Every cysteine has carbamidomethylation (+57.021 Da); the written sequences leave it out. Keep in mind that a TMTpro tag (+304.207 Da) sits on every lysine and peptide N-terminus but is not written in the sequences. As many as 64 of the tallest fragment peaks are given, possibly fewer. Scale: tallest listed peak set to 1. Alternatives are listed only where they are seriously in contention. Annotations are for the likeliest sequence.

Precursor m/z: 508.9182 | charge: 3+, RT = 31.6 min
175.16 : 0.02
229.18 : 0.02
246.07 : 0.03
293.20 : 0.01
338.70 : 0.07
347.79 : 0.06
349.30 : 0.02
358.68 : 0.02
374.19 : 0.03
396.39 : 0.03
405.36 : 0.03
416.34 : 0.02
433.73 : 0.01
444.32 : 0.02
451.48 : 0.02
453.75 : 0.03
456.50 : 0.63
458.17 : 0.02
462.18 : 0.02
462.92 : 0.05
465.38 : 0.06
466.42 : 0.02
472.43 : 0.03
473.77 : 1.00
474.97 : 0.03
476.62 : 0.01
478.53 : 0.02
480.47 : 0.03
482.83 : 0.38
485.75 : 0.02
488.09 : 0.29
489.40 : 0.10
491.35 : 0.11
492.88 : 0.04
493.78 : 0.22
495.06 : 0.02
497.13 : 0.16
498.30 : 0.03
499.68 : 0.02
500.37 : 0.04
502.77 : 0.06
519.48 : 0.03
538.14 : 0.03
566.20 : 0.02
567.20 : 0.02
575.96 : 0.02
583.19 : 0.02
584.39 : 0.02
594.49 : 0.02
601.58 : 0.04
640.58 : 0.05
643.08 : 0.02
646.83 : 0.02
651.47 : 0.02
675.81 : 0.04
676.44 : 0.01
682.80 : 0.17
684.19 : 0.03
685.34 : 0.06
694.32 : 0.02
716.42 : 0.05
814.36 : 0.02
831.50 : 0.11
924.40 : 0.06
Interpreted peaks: y2-17 229.18 | y6^2+ 358.68 | y3 374.19 | y7^2+ 416.34 | b5^2+ 462.92 | b1 465.38 | b1 isotope 466.42 | y8^2+ 480.47 | y4 488.09 | b6^2+ 519.48 | y5 601.58 | b8^2+ 640.58 | y6 716.42 | y7 831.50 | b5 924.40
Putative peptide: CTQDDINQAR (secure)
Monoisotopic mass: 1523.7323 Da
Precursor error: +0.3 ppm
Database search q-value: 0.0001
Source protein: Epidermal growth factor receptor substrate 15-like 1 (Eps15l1, Q60902)
Protein positions: 533-542

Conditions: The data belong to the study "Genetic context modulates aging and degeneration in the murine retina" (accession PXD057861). The material is from Mus musculus. Experimental condition: material: retina; mixed conditions: nine mouse strains at 4, 12 and 18 months, both sexes, plus pooled carrier channel. Peptides were produced with trypsin as the protease. The fragmentation method was CID, and the measurements were made on Orbitrap Eclipse. Expect fragment mass errors of up to 0.5 m/z.